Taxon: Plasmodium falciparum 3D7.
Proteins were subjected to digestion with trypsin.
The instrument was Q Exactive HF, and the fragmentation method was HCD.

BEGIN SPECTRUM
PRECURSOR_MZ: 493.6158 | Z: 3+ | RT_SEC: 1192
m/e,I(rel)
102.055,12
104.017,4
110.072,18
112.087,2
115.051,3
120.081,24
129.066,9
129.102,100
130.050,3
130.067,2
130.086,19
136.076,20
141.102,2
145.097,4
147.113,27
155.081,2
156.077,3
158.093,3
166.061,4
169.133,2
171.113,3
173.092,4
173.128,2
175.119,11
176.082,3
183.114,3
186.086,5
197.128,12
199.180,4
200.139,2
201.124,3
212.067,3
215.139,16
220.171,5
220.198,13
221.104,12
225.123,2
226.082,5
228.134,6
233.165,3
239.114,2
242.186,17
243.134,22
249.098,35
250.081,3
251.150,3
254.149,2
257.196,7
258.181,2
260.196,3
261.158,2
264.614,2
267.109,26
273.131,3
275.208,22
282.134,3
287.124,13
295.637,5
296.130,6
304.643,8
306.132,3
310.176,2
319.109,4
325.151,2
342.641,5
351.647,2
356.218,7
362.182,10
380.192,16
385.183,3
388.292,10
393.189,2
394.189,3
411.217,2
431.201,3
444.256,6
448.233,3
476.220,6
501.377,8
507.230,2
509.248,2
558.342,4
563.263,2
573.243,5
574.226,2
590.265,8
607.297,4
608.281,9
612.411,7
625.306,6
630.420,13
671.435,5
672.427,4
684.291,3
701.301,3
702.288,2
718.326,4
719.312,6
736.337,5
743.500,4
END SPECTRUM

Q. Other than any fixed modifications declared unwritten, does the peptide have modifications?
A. No.

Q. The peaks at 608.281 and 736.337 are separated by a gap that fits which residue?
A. It works out to 128.056, which fits glutamine (Q) (residue mass 128.059).

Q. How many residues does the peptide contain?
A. Length: 12 residues.

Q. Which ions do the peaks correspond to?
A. 147.113 y(1) +K, 275.208 y(2) +K, 388.292 y(3) +L, 501.377 y(4) +I, 630.420 y(5) +E, 743.500 y(6) +L, 267.109 b(2) +EH, 380.192 b(3) +L, 608.281 b(5) +NN, 304.643 b(5)^2, 736.337 b(6) +Q, 129.102 y(1)-18, 130.086 y(1)-17, 257.196 y(2)-18, 258.181 y(2)-17, 612.411 y(5)-18, 249.098 b(2)-18, 362.182 b(3)-18, 476.220 b(4)-18, 590.265 b(5)-18, 295.637 b(5)-18^2, 296.130 b(5)-17^2, 718.326 b(6)-18, 719.312 b(6)-17, 102.055 a(1), 239.114 a(2), 356.218 LEI internal, 110.072 immonium H

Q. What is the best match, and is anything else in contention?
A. EHLNNQLEILKK
Confidence in the match: 99%

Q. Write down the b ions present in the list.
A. b2, b3, b5 and b6.

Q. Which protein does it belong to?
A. Dynamin-like protein (PF3D7_1145400, Q8IHR4), residues 687 to 698.

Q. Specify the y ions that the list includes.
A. y1, y2, y3, y4, y5 and y6.

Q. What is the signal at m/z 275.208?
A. The signal at m/z 275.208 is annotated y(2): the last 2 residues (KK), charge 1+.